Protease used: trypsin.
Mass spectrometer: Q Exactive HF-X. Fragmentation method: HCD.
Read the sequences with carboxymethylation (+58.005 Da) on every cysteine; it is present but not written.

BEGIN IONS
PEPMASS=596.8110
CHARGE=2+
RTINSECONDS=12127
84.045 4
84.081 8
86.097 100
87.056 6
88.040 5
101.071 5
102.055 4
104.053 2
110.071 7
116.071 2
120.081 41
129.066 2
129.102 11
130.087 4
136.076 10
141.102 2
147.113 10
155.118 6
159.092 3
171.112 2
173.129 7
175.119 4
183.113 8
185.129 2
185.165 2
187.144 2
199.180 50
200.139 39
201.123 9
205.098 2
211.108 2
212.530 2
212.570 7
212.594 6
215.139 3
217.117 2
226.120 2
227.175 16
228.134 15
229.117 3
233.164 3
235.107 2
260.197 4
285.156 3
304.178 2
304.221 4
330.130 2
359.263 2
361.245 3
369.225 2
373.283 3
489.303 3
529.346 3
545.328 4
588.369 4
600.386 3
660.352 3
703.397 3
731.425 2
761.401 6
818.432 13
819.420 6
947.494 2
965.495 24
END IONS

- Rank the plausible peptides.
  NLGFTDGDLLK
Probability correct: 0.99

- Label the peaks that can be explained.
  147.113: y1+, 260.197: y2+, 373.283: y3+, 545.328: y5+, 660.352: y6+, 761.401: y7+, 965.495: y9+, 228.134: b2+, 285.156: b3+, 129.102: y1-H2O+, 130.087: y1-NH3+, 947.494: y9-H2O+, 211.108: b2-NH3+, 87.056: a1+, 200.139: a2+, 171.112: int LG, 199.180: int LL-CO, 201.123: int DL-CO, 205.098: int GF, 227.175: int LL, 229.117: int DL, 84.081: imm. K-NH3, 86.097: imm. L/I, 88.040: imm. D, 120.081: imm. F